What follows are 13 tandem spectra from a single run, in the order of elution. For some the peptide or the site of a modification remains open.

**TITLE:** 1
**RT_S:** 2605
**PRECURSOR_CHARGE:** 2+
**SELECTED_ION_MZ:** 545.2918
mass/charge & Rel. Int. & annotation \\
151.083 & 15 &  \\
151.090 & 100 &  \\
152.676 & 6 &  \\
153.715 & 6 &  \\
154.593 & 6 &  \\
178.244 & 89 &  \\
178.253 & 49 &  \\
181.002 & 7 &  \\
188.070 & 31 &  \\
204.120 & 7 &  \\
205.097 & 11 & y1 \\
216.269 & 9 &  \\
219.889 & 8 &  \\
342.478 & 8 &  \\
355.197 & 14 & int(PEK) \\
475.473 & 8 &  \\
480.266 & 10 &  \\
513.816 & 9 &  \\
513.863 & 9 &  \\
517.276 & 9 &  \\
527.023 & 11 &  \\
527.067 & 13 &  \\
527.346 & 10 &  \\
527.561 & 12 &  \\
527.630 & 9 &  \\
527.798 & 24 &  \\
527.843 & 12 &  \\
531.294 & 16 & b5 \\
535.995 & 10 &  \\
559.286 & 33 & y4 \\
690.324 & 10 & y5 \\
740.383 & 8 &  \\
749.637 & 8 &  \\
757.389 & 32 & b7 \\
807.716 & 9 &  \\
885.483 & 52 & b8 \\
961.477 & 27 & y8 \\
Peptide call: KALSMPEKW
Match confidence: 0.99
Also possible: none
Share of listed intensity explained: 28% | Bonds covered: 5 of 8 | Order taken from the database: A2-S4, P6-E7

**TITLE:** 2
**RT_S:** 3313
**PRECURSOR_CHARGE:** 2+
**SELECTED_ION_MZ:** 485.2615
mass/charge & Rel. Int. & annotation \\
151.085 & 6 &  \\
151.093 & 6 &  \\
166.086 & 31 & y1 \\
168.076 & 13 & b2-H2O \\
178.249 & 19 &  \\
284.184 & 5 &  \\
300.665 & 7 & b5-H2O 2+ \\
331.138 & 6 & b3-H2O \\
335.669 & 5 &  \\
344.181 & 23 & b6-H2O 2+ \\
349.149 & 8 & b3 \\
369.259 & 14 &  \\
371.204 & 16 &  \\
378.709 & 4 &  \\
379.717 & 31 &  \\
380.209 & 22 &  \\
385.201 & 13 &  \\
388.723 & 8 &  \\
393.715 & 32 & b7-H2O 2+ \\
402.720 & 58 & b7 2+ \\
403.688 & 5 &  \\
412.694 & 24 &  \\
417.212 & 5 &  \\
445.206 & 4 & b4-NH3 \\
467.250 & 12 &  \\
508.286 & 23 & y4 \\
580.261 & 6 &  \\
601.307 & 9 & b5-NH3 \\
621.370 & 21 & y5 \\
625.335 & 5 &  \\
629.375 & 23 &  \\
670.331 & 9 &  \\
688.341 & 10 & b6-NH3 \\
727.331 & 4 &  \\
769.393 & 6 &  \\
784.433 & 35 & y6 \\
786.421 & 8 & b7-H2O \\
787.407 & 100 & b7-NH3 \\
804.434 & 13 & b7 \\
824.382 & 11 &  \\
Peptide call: QGYLRSVF
Match confidence: 0.99
Also possible: none
Share of listed intensity explained: 61% | Bonds covered: 4 of 7 | Order taken from the database: Q1-G2, R5-V7
Apparently also in the isolation window: RVLPYPFTHHW (3+), giving b3 369.259, y4 580.261, b5 629.375, y5 727.331, y6 824.382

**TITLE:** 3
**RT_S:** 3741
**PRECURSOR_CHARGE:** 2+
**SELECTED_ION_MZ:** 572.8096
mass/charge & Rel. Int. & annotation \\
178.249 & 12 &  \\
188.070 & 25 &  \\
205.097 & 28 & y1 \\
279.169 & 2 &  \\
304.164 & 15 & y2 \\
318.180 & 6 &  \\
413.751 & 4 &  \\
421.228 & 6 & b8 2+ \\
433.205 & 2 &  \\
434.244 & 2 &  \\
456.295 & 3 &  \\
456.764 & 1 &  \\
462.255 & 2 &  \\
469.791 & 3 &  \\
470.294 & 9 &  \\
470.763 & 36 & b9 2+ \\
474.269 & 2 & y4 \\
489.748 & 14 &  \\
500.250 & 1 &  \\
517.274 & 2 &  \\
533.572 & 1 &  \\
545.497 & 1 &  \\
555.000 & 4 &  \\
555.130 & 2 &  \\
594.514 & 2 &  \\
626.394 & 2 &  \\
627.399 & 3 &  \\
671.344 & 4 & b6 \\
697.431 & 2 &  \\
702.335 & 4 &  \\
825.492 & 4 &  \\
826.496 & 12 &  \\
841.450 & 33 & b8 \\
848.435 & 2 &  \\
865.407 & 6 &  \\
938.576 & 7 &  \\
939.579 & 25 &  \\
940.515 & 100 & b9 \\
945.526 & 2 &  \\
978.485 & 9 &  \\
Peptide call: RSIQADGLVW
Match confidence: 0.90
Also possible: none
Share of listed intensity explained: 56% | Bonds covered: 3 of 9 | Order taken from the database: R1-D6, G7-L8
Apparently also in the isolation window: VVARTVAQLW (2+), giving y2 318.180, y4 517.274, b6 626.394, b7 697.431, b8 825.492, b9 938.576

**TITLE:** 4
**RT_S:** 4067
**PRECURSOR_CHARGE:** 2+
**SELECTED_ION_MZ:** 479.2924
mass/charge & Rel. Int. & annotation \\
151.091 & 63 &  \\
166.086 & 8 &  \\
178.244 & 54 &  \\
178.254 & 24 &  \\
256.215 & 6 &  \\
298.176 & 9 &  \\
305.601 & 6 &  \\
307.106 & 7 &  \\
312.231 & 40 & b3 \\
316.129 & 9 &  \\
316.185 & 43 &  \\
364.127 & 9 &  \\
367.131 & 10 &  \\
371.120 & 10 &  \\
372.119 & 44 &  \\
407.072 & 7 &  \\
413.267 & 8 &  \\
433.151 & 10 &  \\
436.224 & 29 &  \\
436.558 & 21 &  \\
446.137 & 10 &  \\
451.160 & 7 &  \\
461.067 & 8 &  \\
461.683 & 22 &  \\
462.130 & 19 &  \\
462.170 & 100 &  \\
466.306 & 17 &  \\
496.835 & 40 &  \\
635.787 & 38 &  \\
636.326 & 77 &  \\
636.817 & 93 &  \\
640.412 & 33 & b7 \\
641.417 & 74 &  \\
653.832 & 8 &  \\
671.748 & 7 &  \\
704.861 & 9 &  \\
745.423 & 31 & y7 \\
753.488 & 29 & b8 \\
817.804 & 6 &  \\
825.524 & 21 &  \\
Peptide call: VLVAAVSLW
Match confidence: 0.90
Also possible: none
Share of listed intensity explained: 12% | Bonds covered: 4 of 8 | Order taken from the database: V1-L2, A4-S7

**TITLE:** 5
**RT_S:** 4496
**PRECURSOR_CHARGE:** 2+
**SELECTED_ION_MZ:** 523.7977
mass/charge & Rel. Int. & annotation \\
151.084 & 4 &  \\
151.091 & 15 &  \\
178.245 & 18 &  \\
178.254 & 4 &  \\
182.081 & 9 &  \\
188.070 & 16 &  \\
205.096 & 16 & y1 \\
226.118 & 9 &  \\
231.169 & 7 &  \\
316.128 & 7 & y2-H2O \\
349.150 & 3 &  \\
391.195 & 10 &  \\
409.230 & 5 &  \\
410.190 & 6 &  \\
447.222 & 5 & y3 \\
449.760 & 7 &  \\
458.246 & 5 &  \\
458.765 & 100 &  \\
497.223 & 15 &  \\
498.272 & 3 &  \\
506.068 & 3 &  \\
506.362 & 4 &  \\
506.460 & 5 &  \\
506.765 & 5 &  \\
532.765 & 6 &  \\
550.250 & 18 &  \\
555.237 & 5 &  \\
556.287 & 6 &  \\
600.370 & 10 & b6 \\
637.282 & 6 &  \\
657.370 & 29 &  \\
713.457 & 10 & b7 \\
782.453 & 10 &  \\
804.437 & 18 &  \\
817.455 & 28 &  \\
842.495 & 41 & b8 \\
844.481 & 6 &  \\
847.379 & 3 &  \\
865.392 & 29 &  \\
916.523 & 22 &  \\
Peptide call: KTLSGLLEW
Match confidence: 0.99
Also possible: none
Share of listed intensity explained: 17% | Bonds covered: 3 of 8 | Order taken from the database: K1-L6
Apparently also in the isolation window: LSDSFSDLY (2+), giving y1 182.081, y3 410.190, y4 497.223, b5 550.250, b6 637.282, b8 865.392

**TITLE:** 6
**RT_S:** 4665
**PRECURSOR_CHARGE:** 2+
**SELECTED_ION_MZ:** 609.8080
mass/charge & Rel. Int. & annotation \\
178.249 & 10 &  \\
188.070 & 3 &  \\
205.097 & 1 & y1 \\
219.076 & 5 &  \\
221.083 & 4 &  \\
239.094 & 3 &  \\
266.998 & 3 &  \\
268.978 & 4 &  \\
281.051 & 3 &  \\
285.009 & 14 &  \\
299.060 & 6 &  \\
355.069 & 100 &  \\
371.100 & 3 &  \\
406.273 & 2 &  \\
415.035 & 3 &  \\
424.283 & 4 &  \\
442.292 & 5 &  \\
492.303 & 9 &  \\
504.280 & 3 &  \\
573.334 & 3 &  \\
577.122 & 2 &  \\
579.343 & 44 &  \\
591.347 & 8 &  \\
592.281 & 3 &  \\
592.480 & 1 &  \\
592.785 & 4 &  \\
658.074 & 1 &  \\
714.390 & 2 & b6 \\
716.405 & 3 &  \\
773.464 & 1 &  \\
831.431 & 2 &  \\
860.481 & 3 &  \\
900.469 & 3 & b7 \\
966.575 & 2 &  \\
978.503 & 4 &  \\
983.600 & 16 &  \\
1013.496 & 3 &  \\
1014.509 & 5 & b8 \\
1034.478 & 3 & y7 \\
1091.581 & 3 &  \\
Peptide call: AITKWNWNW
Match confidence: 0.90
Also possible: none
Share of listed intensity explained: 5% | Bonds covered: 4 of 8 | Order taken from the database: A1-I2, T3-N6

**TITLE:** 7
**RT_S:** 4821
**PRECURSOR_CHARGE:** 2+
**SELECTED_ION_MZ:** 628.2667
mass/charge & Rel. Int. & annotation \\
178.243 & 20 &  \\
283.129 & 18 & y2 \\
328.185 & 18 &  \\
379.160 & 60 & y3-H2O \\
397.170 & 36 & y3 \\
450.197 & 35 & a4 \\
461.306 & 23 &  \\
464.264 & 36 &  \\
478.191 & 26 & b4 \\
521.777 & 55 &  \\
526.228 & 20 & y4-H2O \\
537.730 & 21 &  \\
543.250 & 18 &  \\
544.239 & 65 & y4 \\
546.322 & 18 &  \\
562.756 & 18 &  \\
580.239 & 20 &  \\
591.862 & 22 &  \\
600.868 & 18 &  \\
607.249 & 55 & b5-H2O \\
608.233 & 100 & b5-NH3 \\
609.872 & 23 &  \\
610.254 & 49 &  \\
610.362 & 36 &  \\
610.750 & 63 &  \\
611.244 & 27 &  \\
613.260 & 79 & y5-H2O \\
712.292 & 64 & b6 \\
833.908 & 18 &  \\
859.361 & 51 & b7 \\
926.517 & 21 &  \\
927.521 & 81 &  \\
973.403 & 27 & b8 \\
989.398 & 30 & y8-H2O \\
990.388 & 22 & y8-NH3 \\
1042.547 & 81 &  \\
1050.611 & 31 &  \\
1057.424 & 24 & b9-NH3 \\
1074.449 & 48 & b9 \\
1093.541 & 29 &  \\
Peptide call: FTDNFSFNTY
Match confidence: 0.99
Also possible: none
Share of listed intensity explained: 50% | Bonds covered: 5 of 9 | Order taken from the database: F1-N4, F5-S6

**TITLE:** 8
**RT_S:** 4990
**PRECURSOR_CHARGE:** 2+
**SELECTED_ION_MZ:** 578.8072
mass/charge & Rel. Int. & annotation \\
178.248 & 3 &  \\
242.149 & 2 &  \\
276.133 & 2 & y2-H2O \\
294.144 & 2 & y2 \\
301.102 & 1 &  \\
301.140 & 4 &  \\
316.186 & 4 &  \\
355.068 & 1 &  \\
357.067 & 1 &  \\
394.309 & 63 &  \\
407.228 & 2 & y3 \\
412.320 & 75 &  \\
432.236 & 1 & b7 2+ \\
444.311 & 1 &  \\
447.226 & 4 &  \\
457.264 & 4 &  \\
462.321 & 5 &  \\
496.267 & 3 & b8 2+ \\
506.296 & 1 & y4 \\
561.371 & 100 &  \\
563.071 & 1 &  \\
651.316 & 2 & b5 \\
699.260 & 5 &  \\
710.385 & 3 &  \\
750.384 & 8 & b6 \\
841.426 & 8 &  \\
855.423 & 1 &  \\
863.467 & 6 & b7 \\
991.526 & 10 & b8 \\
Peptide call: KLYDMVLQF
Match confidence: 0.90
Also possible: none
Share of listed intensity explained: 12% | Bonds covered: 4 of 8 | Order taken from the database: K1-M5

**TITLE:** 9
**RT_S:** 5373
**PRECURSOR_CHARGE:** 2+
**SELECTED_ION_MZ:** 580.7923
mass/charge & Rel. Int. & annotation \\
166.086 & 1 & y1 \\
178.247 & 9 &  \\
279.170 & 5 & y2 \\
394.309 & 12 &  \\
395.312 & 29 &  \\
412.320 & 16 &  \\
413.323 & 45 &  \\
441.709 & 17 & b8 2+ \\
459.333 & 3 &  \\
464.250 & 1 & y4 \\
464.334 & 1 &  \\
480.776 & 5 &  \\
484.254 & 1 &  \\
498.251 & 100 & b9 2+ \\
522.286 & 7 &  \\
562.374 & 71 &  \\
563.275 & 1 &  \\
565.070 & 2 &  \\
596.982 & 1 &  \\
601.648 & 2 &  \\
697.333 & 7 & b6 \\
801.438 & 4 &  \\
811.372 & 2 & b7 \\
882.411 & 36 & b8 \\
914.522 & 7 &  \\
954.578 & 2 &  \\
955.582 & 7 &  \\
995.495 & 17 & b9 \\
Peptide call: HSMLDINALF
Match confidence: 0.90
Also possible: none
Share of listed intensity explained: 45% | Bonds covered: 4 of 9 | Order taken from the database: H1-I6

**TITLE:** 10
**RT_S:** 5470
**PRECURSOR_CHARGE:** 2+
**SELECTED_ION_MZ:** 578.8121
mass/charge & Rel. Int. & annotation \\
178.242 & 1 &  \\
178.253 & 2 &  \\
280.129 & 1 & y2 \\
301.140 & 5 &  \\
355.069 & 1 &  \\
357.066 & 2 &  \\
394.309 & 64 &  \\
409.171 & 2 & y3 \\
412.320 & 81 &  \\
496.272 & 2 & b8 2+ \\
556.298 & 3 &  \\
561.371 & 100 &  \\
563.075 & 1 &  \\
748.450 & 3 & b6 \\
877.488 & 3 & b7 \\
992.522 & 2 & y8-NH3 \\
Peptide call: FALRFLENF
Match confidence: 0.90
Also possible: none
Share of listed intensity explained: 5% | Bonds covered: 3 of 8 | Order taken from the database: F1-L6

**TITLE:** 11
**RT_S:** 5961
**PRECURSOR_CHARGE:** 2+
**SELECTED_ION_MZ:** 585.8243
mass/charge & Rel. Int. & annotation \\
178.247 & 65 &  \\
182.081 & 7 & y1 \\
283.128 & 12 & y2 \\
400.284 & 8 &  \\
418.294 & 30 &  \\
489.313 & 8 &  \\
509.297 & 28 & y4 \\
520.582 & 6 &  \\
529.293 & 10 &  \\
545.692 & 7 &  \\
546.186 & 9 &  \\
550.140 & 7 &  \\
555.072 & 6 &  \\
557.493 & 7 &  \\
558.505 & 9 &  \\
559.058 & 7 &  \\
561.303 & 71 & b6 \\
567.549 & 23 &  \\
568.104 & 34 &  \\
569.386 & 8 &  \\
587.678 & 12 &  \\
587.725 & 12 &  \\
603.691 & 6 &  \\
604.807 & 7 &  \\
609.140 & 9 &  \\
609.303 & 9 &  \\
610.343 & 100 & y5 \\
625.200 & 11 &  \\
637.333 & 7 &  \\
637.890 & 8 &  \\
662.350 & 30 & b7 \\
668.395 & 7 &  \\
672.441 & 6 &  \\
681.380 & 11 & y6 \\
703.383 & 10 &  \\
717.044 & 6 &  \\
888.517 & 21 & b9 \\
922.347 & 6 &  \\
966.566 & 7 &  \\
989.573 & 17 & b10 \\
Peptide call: AIFSAATLLTY
Match confidence: 0.99
Also possible: none
Share of listed intensity explained: 45% | Bonds covered: 5 of 10 | Order taken from the database: A1-A5

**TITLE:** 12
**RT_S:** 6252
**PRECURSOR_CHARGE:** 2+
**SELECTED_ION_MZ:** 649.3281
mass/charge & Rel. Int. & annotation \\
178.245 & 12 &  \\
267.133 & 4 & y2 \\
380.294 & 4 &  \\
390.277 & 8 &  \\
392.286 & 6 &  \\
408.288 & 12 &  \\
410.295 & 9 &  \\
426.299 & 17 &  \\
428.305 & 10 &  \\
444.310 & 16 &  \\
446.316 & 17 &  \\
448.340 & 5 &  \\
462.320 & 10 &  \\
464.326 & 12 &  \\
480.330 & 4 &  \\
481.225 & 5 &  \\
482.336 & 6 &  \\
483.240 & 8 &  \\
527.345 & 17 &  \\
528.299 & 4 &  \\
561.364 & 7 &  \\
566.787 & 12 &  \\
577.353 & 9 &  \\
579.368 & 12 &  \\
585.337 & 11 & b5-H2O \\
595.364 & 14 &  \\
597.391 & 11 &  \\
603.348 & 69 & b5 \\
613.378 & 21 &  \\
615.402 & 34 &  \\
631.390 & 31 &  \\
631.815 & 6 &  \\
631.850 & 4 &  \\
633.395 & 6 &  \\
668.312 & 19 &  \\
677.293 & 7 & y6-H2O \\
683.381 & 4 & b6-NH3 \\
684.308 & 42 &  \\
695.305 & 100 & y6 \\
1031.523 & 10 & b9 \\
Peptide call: QTFLIPEAMTF
Match confidence: 0.60
Also possible: none

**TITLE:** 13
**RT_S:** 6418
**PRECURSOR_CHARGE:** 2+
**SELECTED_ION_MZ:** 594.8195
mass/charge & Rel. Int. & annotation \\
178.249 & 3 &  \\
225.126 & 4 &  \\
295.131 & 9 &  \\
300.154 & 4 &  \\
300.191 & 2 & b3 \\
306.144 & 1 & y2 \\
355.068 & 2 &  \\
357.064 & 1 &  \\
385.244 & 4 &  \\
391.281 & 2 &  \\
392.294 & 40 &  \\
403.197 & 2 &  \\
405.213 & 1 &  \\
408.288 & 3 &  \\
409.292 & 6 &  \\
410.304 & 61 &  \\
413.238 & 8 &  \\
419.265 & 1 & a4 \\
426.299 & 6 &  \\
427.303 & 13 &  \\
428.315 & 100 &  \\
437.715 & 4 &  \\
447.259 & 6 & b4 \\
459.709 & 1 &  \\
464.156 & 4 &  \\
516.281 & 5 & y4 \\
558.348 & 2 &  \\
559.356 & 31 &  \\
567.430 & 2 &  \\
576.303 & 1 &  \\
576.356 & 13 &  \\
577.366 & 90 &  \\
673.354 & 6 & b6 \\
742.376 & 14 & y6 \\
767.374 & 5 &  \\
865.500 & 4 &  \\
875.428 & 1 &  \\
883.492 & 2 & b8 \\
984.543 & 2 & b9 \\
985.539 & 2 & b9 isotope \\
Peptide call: SVLFPEPLTW
Match confidence: 0.90
Also possible: none
Share of listed intensity explained: 9% | Bonds covered: 5 of 9 | Order taken from the database: S1-L3, P5-E6, P7-L8

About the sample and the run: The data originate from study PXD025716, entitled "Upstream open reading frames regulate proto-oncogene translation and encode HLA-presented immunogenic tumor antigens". The origin of the sample is Homo sapiens. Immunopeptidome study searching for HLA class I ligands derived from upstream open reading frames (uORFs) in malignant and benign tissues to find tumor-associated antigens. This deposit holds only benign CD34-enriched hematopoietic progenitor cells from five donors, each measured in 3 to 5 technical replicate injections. HLA class I immunoaffinity purification with pan-HLA antibody W6/32 from CD34-enriched progenitor cells; peptides separated on 25 cm PepMap nano-LC column, 90 min gradient, Orbitrap Fusion Lumos, data-dependent top-speed CID, m/z 400–650. The sample: material: CD34-enriched hematopoietic progenitor cells from mobilized blood; clinical group: benign (no hematological malignancy); extract: HLA class I peptides (W6/32 immunoaffinity); method: nano-LC-MS/MS, Orbitrap Fusion Lumos, CID, positive. These peptides were analyzed without prior protease digestion. Fragmentation: CID.